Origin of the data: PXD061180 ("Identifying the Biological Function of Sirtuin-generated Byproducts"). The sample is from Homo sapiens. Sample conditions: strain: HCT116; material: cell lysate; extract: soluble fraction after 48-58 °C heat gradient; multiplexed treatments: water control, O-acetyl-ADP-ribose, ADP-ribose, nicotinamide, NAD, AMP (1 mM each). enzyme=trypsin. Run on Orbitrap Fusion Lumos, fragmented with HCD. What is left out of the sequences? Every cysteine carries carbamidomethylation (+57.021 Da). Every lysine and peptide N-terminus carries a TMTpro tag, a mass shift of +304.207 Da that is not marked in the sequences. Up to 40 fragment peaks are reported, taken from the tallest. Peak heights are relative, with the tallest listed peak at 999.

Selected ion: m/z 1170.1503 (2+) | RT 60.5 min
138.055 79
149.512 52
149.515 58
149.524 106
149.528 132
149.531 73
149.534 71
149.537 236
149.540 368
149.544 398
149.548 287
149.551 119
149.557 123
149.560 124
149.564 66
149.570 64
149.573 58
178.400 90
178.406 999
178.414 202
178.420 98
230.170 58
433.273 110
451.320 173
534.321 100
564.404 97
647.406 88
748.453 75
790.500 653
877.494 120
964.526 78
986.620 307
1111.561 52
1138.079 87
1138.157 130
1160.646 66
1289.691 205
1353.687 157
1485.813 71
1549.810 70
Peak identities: b1 (433.27) | y1 (451.32) | b2 (534.32) | y2 (564.40) | b3 (647.41) | b4 (748.45) | y4 (790.50) | b5 (877.49) | b6 (964.53) | y6 (986.62) | b7 (1111.56) | prec-CH4SO²⁺ (1138.16) | b8-CH4SO (1160.65) | b9-CH4SO (1289.69) | b9 (1353.69) | b11-CH4SO (1485.81) | b11 (1549.81)
Rank 1: QTLTESM[Oxidation]LEPVPELK
Match probability: 99%
Other possibilities: nothing close
Elemental formula: C91[13C]14H177N19[15N]4O33S | Theoretical neutral mass: 2338.2951 Da | Neutral mass: 2338.286 Da